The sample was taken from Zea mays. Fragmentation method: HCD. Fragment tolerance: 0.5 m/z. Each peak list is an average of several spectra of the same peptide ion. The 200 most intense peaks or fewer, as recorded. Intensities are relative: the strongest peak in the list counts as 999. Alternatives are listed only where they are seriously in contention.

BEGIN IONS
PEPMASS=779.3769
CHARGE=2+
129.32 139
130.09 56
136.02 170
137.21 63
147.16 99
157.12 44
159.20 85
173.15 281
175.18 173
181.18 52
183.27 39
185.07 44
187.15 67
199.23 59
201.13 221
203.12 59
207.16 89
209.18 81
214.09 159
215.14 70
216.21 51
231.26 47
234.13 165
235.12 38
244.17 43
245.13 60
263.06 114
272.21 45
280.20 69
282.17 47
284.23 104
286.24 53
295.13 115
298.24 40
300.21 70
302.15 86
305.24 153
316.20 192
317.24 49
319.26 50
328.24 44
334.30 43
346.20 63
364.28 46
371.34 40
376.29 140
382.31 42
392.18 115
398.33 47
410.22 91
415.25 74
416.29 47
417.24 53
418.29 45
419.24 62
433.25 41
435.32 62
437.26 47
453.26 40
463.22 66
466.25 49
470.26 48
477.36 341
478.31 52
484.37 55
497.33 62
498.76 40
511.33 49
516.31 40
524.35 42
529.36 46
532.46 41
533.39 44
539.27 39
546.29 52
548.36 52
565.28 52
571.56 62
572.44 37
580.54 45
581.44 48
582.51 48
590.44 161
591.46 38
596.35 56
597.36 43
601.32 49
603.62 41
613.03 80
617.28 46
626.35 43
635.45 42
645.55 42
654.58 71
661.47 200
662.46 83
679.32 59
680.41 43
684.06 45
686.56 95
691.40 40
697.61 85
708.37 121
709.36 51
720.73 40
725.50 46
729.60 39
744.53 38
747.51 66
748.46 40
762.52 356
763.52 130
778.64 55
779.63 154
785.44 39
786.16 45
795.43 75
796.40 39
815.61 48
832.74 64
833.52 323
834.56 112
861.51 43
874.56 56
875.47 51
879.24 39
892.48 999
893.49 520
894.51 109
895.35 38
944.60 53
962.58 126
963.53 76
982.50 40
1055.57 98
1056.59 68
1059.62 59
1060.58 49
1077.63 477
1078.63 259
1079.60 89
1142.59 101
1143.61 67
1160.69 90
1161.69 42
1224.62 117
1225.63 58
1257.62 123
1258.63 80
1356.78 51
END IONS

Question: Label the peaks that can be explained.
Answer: 1077.63 -> y11, 762.52 -> y8, 477.36 -> y5, 833.52 -> y9, 1078.63 -> y11 M+1, 661.47 -> y7, 316.20 -> b3-H2O, 234.13 -> y2, 590.44 -> y6, 305.24 -> y3, 376.29 -> y4, 763.52 -> y8 M+1, 962.58 -> y10, 708.37 -> b6-NH3, 1224.62 -> y12, 834.56 -> y9 M+1, 147.16 -> y1, 686.56 -> y13++, 159.20 -> a2, 662.46 -> y7 M+1, 963.53 -> y10 M+1, 187.15 -> b2, 463.22 -> b4-H2O, 1059.62 -> y11-H2O, 596.35 -> b5, 944.60 -> y10-H2O, 478.31 -> y5 M+1, 709.36 -> b6-NH3 M+1, 815.61 -> y9-H2O, 334.30 -> b3, 453.26 -> a4, 591.46 -> y6 M+1, 744.53 -> y8-H2O

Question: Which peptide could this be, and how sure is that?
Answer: VSFM[Oxidation]DEATAITAASK (confidence 99%)

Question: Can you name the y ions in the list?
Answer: y1, y2, y3, y4, y5, y6, y7, y8, y9, y10, y11, y12 and y13.

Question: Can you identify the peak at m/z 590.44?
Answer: The ion y6 accounts for m/z 590.44: the last 6 residues (ITAASK), charge 1+.